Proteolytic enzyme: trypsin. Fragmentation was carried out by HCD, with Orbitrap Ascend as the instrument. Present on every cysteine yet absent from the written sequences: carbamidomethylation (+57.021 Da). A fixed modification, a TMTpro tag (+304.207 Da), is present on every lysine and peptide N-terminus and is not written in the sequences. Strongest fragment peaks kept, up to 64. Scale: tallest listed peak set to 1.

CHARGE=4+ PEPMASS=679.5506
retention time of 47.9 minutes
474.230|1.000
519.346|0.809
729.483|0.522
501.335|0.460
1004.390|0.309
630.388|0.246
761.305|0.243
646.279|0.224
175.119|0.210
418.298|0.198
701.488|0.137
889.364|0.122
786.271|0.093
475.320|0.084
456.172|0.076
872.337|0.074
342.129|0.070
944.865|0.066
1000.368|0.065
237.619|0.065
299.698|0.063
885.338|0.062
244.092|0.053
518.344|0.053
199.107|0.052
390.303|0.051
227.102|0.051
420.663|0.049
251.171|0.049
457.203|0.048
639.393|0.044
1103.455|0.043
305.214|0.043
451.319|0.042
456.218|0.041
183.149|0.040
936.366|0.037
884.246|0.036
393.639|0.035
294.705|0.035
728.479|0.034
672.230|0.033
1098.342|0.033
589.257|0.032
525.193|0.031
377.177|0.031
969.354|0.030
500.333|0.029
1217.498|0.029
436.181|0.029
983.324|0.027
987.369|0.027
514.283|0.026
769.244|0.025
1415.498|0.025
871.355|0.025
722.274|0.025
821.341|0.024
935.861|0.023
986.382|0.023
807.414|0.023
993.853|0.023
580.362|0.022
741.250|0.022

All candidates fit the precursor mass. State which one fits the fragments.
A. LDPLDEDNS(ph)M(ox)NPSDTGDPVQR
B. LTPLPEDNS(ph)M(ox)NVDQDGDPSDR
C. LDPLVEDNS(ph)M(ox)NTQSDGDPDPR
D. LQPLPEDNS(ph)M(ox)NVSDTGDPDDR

B, LTPLPEDNS(ph)M(ox)NVDQDGDPSDR. Totals of matched b and y ions: 3 for A, 15 for B, 3 for C and 2 for D.

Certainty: 99%
Fragment annotation: y4 = 474.230, b2 = 519.346, b4 = 729.483, b2-H2O = 501.335, y9 = 1004.390, y7 = 761.305, y6 = 646.279, y1 = 175.119, b1 = 418.298, a4 = 701.488, y8 = 889.364, int(PEDN) = 456.172, y8-NH3 = 872.337, int(PED) = 342.129, y17-H3PO4++ = 944.865, y4++ = 237.619, int(DQ) = 244.092, int(TP) = 199.107, a1 = 390.303, int(PE) = 227.102, y4-NH3 = 457.203, y10 = 1103.455, whole tag = 305.214, y4-H2O = 456.218, y5 = 589.257, y3 = 377.177, y11 = 1217.498, y8-H2O++ = 436.181, y9-NH3 = 987.369, y8-H2O = 871.355, y9-H2O = 986.382, y17++ = 993.853